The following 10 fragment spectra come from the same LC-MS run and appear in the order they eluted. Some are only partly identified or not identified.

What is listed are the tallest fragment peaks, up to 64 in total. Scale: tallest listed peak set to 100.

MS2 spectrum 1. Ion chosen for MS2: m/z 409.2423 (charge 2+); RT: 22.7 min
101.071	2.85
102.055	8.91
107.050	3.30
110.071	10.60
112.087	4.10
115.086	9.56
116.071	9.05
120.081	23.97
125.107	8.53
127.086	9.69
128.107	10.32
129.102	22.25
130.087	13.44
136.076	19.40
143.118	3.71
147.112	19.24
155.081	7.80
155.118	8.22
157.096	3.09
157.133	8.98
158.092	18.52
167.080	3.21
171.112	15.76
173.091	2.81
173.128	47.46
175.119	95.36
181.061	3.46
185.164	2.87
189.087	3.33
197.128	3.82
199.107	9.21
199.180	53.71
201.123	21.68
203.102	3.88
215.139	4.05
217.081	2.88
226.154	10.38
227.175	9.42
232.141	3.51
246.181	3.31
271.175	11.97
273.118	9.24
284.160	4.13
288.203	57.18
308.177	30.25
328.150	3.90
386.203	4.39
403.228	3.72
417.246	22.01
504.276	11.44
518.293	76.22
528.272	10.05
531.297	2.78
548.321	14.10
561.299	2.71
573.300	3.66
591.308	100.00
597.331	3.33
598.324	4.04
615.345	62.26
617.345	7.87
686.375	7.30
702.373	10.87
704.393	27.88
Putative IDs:
1. LSPTELR with an M+2 precursor | probable
Stretches of unproven order: none
Assignments: 175.12 -> y1; 288.20 -> y2; 417.25 -> y3; 518.29 -> y4; 615.35 -> y5; 308.18 -> y5++; 702.37 -> y6; 201.12 -> b2; 158.09 -> y1-NH3; 271.18 -> y2-NH3; 597.33 -> y5-H2O; 598.32 -> y5-NH3; 173.13 -> a2; 171.11 -> PT-CO internal; 199.11 -> PT internal; 328.15 -> PTE internal; 102.06 -> E immonium; 112.09 -> R-NH3 immonium

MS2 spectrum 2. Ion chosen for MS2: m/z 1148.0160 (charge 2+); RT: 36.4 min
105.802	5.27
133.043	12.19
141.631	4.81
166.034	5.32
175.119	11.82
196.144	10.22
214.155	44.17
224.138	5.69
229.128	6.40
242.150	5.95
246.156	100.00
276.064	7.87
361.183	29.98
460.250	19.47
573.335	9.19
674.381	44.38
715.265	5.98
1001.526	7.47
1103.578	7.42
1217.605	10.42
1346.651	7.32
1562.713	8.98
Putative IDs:
1. QIC[Carbamidomethyl]DNTSEEDTNNVTIVDAR with an M+1 precursor | confident
Stretches of unproven order: Q1-I2, C3-T6, S7-E8, D10-T11, N12-V14
Assignments: 175.12 -> y1; 246.16 -> y2; 361.18 -> y3; 460.25 -> y4; 573.34 -> y5; 674.38 -> y6; 1001.53 -> y9; 1217.61 -> y11; 1346.65 -> y12; 1562.71 -> y14; 242.15 -> b2; 229.13 -> y2-NH3; 224.14 -> b2-H2O; 715.27 -> b6-NH3; 214.16 -> a2; 276.06 -> C[Carbamidomethyl]D internal; 133.04 -> C(cam) immonium

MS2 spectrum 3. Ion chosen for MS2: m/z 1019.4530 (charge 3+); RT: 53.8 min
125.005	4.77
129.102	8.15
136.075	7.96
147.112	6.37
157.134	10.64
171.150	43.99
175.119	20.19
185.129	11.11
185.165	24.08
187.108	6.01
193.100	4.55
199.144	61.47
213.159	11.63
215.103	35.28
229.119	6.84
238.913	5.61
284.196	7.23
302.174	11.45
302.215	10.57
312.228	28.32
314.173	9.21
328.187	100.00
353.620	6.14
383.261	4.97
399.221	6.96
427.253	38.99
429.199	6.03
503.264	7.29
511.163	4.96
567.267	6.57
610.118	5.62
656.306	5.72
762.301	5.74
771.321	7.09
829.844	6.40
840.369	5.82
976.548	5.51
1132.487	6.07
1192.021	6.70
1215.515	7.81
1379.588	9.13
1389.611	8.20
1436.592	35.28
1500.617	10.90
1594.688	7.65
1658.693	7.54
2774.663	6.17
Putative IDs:
1. VVLAEDPSEVENDPESEDHIDDEM[Oxidation]LGR with an M+1 precursor | possible
Assignments: 175.12 -> y1; 1658.69 -> y14; 829.84 -> y14++; 199.14 -> b2; 312.23 -> b3; 383.26 -> b4; 1594.69 -> y14-CH4SO; 171.15 -> a2; 284.20 -> VLA internal; 314.17 -> LAE internal; 429.20 -> LAED internal

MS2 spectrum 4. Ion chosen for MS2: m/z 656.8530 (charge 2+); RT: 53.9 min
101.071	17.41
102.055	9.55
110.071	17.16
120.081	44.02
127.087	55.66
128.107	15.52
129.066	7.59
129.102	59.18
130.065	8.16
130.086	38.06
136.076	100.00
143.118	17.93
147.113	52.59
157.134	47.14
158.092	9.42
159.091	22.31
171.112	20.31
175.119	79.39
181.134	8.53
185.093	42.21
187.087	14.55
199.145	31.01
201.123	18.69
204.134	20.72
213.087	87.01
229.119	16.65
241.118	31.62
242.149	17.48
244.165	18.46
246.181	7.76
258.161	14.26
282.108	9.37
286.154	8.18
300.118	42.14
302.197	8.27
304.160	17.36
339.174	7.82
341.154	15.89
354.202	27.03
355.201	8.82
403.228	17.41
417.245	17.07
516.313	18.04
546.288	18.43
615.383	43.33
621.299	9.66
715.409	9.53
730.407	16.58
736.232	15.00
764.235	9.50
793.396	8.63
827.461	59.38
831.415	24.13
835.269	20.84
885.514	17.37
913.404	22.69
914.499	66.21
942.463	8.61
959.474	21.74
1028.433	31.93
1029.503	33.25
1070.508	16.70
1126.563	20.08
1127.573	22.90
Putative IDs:
1. AIPDSPDVLVER with an M+2 precursor | confident
Stretches of unproven order: A1-I2
Assignments: 175.12 -> y1; 304.16 -> y2; 403.23 -> y3; 516.31 -> y4; 615.38 -> y5; 730.41 -> y6; 827.46 -> y7; 914.50 -> y8; 1029.50 -> y9; 1126.56 -> y10; 158.09 -> y1-NH3; 286.15 -> y2-H2O; 157.13 -> a2; 282.11 -> PDS-H2O internal; 300.12 -> PDS internal; 102.06 -> E immonium; 1127.57 -> y10 M+1

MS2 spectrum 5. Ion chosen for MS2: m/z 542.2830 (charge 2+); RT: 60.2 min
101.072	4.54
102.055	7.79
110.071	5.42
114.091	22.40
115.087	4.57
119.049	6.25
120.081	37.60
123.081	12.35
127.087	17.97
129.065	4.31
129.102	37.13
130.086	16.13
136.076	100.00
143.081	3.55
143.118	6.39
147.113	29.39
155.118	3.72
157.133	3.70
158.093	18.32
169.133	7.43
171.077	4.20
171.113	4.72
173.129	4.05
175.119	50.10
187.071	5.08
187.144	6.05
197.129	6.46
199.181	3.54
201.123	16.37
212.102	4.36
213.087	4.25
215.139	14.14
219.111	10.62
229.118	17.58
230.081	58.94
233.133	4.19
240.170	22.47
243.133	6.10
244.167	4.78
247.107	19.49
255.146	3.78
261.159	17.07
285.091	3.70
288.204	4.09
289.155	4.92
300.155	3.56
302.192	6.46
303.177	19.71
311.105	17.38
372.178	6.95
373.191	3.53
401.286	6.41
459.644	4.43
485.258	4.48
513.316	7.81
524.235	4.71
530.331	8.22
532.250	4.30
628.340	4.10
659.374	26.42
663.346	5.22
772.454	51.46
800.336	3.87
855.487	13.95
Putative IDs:
1. YM[Oxidation]IEEILR with an M+1 precursor | confident
Stretches of unproven order: Y1-M2
Assignments: 175.12 -> y1; 288.20 -> y2; 401.29 -> y3; 530.33 -> y4; 659.37 -> y5; 772.45 -> y6; 311.11 -> b2; 158.09 -> y1-NH3; 247.11 -> b2-CH4SO; 372.18 -> IEE internal; 485.26 -> IEEI internal; 102.06 -> E immonium; 136.08 -> Y immonium

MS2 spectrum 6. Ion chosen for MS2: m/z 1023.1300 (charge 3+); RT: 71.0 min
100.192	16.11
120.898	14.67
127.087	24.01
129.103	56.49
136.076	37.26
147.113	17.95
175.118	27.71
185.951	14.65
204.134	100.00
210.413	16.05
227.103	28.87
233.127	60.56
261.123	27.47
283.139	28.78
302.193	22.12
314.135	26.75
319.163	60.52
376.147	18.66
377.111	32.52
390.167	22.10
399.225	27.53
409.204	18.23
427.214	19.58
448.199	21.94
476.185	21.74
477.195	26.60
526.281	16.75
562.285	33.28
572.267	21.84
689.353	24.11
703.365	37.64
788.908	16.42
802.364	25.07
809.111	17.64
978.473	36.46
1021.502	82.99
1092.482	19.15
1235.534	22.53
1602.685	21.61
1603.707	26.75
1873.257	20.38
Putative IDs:
1. YPESIVC[Carbamidomethyl]TDVALDPYSDQGHDGVVEN[Deamidated]GK with an M+2 precursor | likely
Assignments: 147.11 -> y1; 204.13 -> y2; 319.16 -> y3; 448.20 -> y4; 703.37 -> y7; 1602.69 -> y15; 261.12 -> b2; 390.17 -> b3; 477.20 -> b4; 689.35 -> b6; 129.10 -> y1-H2O; 572.27 -> b5-H2O; 233.13 -> a2; 314.14 -> PES internal; 377.11 -> C[Carbamidomethyl]TD internal; 399.23 -> DVAL internal; 476.19 -> VC[Carbamidomethyl]TD internal; 136.08 -> Y immonium

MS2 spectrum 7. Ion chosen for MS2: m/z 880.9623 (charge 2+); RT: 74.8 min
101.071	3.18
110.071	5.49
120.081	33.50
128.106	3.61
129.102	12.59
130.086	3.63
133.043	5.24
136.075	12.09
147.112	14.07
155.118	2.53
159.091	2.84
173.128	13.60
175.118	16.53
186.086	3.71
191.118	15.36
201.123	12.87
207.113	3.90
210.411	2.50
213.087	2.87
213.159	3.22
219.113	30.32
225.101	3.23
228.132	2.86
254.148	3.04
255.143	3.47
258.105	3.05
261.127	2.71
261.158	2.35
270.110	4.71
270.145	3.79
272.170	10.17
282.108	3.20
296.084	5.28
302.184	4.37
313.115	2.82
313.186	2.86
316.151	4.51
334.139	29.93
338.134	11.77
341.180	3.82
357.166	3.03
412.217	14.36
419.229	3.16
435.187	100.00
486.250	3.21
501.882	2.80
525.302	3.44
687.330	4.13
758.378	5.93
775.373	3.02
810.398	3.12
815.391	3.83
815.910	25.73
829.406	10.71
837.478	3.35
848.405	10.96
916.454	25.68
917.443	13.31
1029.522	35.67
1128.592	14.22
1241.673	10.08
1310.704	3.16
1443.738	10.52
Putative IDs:
1. AFVN[Deamidated]SLVLSAATENAPR | probable
Mass error: -0.2 ppm
Stretches of unproven order: A1-F2, N4-S5, T12-A15
Assignments: 175.12 -> y1; 272.17 -> y2; 687.33 -> y6; 758.38 -> y7; 829.41 -> y8; 916.45 -> y9; 1029.52 -> y10; 1128.59 -> y11; 1241.67 -> y12; 1443.74 -> y14; 219.11 -> b2; 255.14 -> y2-NH3; 1310.70 -> y13-H2O; 191.12 -> a2; 120.08 -> F immonium

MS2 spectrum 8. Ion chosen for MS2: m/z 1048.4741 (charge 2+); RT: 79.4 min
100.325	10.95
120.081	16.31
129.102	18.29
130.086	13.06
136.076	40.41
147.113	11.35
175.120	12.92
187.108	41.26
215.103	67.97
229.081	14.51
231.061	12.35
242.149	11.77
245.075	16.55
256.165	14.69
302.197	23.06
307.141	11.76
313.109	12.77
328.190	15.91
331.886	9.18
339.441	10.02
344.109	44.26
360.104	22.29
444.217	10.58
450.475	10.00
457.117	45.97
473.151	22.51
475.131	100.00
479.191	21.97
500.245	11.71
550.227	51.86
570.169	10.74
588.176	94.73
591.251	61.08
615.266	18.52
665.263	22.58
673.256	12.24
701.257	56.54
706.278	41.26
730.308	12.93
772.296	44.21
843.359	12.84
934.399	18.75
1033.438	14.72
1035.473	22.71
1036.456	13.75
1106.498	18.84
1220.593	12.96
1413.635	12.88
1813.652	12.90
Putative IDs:
1. DVIQSDGC[Carbamidomethyl]LASGLLDAGC[Carbamidomethyl]DK with an M+2 precursor | possible
2. DVIQ[Deamidated]SDGC[Carbamidomethyl]LASGLLDAGC[Carbamidomethyl]DK with an M+1 precursor | unlikely
The 1 Da shift has two readings: isotope or deamidation.
Assignments under the best match: 147.11 -> y1; 479.19 -> y4; 550.23 -> y5; 665.26 -> y6; 1035.47 -> y10; 1106.50 -> y11; 215.10 -> b2; 328.19 -> b3; 129.10 -> y1-H2O; 130.09 -> y1-NH3; 187.11 -> a2

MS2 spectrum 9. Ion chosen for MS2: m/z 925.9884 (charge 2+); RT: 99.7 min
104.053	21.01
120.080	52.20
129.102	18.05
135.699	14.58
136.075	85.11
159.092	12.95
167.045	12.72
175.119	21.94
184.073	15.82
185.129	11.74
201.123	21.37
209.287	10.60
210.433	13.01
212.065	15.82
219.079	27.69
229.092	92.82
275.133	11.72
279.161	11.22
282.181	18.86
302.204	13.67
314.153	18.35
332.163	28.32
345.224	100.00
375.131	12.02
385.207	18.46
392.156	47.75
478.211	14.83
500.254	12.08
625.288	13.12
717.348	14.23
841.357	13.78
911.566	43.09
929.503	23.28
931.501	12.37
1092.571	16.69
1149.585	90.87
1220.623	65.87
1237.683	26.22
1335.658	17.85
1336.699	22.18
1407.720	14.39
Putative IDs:
1. ISM[Oxidation]LAVAGYLVQEN[Deamidated]GIR | confident
Mass error: +0.8 ppm
Stretches of unproven order: I1-S2, M3-V6, L10-V11, Q12-N14, G15-I16
Assignments: 175.12 -> y1; 345.22 -> y3; 717.35 -> y6; 929.50 -> y8; 1092.57 -> y9; 1149.59 -> y10; 1220.62 -> y11; 201.12 -> b2; 185.13 -> LA internal; 332.16 -> M[Oxidation]LA internal; 104.05 -> M immonium; 136.08 -> Y immonium

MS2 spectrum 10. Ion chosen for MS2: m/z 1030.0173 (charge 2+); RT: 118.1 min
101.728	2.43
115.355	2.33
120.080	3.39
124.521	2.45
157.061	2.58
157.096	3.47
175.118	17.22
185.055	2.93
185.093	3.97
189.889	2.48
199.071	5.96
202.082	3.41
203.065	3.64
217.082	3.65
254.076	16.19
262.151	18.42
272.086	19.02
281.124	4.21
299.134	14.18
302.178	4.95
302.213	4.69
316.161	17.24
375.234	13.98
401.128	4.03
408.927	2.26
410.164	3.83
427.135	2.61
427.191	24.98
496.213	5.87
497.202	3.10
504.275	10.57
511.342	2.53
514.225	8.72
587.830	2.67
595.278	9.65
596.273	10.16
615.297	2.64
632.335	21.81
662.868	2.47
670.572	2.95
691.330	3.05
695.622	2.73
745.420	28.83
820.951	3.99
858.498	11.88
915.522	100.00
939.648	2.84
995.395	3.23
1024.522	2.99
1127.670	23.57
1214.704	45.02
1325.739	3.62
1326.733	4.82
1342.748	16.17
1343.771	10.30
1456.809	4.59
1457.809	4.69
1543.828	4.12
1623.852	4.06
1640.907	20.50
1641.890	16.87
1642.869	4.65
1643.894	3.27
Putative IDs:
1. DSSEPSNQSVIGLLQELSR | confident
Mass error: -1.4 ppm
Stretches of unproven order: D1-S2, S3-E4, V10-I11
Assignments: 175.12 -> y1; 262.15 -> y2; 375.23 -> y3; 504.28 -> y4; 632.34 -> y5; 745.42 -> y6; 858.50 -> y7; 915.52 -> y8; 1127.67 -> y10; 1214.70 -> y11; 1342.75 -> y12; 1456.81 -> y13; 1543.83 -> y14; 1640.91 -> y15; 820.95 -> y15++; 203.07 -> b2; 1325.74 -> y12-NH3; 1623.85 -> y15-NH3; 185.06 -> b2-H2O; 272.09 -> b3-H2O; 401.13 -> b4-H2O; 157.10 -> PS-CO internal; 185.09 -> PS internal; 199.07 -> SE-H2O internal; 202.08 -> SN internal; 217.08 -> SE internal; 281.12 -> PSN-H2O internal; 299.13 -> PSN internal; 427.19 -> PSNQ internal; 514.23 -> PSNQS internal; 1326.73 -> y12-NH3 M+1; 1457.81 -> y13 M+1

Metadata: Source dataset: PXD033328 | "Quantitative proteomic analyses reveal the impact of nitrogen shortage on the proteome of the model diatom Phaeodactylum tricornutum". Species sampled: Phaeodactylum tricornutum. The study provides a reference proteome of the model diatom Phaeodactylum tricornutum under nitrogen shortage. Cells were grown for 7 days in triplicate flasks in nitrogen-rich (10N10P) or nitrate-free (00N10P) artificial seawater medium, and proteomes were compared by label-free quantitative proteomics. The sample was digested using trypsin. Acquisition details: instrument Q Exactive HF, fragmentation HCD.